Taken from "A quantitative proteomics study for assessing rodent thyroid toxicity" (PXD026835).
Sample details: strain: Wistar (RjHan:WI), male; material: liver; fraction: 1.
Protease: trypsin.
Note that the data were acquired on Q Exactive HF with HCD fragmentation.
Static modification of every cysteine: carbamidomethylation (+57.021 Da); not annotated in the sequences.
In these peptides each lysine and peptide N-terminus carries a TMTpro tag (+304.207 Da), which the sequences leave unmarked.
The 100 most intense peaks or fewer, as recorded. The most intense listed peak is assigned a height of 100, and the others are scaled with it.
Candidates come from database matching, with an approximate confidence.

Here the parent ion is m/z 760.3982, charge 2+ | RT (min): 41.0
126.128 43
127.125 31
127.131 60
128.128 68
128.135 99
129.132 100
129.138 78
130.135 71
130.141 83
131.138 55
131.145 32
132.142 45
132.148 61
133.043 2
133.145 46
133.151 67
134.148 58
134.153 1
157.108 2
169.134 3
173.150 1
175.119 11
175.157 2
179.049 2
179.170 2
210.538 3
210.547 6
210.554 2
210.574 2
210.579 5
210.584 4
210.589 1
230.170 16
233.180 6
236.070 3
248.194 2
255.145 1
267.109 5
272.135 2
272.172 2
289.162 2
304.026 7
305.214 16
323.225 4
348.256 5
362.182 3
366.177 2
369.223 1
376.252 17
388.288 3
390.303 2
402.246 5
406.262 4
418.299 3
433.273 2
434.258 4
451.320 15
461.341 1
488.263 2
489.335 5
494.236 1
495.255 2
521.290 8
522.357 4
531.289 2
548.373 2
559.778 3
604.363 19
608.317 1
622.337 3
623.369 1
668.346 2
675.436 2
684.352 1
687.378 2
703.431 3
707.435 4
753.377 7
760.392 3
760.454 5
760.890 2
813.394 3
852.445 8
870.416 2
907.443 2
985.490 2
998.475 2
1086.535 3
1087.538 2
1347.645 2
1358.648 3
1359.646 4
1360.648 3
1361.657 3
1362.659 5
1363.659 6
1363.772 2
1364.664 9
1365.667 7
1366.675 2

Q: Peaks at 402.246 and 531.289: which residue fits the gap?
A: The difference is 129.043, which corresponds to glutamate (E), residue mass 129.043.

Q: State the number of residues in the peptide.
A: Its length is 10 residues.

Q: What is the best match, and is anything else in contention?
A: ETSMVHELNR
Confidence in the match: very high

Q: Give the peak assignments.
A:
129.132  reporter
128.135  reporter
130.141  reporter
129.138  reporter
130.135  reporter
128.128  reporter
133.151  reporter
132.148  reporter
127.131  reporter
134.148  reporter
131.138  reporter
133.145  reporter
132.142  reporter
126.128  reporter
131.145  reporter
127.125  reporter
305.214  intact tag
175.119  y1
852.445  b5
753.377  b4
402.246  y3
434.258  b1
406.262  a1
559.778  b7++
760.392  prec++
622.337  b3
1086.535  y9
272.135  y2-NH3
668.346  y5
760.890  prec++ 13C
531.289  y4
495.255  b6++
1087.538  y9 13C
985.490  y8
289.162  y2
157.108  y1-H2O
134.153  reporter

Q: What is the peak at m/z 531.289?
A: The peak at m/z 531.289 comes from y4, that is, the last 4 residues (ELNR), charge 1+.

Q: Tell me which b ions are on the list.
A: b1, b3, b4, b5, b6 and b7.

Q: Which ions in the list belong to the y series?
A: y1, y2, y3, y4, y5, y8 and y9.

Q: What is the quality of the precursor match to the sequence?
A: The mass error is +2.2 ppm, as the calculated m/z is 760.3965.